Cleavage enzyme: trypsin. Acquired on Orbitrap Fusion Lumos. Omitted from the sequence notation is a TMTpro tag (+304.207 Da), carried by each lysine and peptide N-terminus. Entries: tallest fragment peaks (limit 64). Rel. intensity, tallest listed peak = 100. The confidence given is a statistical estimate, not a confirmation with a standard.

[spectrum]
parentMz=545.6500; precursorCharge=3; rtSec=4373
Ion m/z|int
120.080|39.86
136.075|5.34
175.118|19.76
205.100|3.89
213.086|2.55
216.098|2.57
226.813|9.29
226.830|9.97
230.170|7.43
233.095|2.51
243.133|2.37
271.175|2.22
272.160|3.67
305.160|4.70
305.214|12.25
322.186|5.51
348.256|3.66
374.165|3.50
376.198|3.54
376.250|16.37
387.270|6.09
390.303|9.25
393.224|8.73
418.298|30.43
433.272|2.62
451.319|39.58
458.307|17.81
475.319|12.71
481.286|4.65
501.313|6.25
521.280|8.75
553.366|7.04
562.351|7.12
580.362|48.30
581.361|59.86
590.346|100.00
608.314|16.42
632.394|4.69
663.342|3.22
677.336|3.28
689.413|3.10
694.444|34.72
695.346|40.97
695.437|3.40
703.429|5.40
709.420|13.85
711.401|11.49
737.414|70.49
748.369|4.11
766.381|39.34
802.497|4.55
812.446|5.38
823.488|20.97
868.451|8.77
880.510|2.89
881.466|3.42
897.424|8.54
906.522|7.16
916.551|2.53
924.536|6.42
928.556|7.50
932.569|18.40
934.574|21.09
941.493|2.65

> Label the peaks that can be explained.
451.319 y1 +K, 580.362 y2 +E, 711.401 y3 +M, 812.446 y4 +T, 941.493 y5 +E, 418.298 b1 +L, 581.361 b2 +Y, 694.444 b3 +I, 823.488 b4 +E, 924.536 b5 +T, 562.351 y2-H2O, 906.522 b5-H2O, 390.303 a1, 553.366 a2, 136.075 Y immonium, 305.214 tag ion

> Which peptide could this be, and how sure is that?
1. LYIETMEK, 0.99
Probably co-isolated: AVDFMASSQAFR, charge 3, m/z 545.28; its peaks: 175.118 y1, 322.186 y2, 393.224 y3, 475.319 b2, 521.280 y4, 590.346 b3, 608.314 y5, 695.346 y6, 737.414 b4, 766.381 y7, 868.451 b5, 897.424 y8